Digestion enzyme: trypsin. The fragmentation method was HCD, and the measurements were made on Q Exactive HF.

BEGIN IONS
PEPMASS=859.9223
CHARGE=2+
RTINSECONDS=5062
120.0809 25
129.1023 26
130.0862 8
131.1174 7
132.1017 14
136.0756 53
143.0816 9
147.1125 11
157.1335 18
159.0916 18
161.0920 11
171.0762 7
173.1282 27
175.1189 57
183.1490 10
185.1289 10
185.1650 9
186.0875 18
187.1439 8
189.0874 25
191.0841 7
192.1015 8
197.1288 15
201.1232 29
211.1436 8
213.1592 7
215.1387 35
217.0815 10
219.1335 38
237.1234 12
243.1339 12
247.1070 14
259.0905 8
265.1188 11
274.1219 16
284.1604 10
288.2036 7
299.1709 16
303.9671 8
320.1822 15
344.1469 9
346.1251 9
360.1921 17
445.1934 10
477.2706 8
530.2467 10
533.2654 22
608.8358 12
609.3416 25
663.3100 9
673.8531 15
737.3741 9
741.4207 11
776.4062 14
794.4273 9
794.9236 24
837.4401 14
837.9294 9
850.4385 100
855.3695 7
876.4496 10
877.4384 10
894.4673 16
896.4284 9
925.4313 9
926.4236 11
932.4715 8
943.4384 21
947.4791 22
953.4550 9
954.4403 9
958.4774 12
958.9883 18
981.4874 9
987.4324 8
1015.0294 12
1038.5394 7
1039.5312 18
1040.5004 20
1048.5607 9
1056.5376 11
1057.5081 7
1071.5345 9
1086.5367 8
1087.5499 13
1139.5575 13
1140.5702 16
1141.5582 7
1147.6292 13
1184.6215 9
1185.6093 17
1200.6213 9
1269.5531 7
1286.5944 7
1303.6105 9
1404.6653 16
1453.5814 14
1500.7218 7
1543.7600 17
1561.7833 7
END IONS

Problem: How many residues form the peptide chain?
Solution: 16 residues in total.

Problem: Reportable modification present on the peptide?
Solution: Yes, record deamidation on N11.

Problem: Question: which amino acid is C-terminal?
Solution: Leucine or isoleucine, i.e. L/I.

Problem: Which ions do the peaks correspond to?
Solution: 132.10: y1 | 157.13: a2 | 185.13: b2 | 201.12: y2-H2O | 219.13: y2 | 320.18: y3 | 530.25: b5 | 663.31: y6 | 776.41: y7 | 855.37: b8-NH3 | 925.43: b9-H2O | 926.42: b9-NH3 | 943.44: b9 | 1056.54: b10 | 1269.55: b12-NH3 | 1286.59: b12 | 1500.72: b14

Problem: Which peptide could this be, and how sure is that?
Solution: AISEELDNALN(deam)DITSL
Assignment confidence: 0.90

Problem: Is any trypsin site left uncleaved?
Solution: No site was missed.

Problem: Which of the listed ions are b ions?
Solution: b2, b5, b9, b10, b12 and b14.

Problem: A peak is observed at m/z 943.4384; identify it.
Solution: The annotation at m/z 943.4384 is b9, which stands for the first 9 residues (AISEELDNA), charge 1+.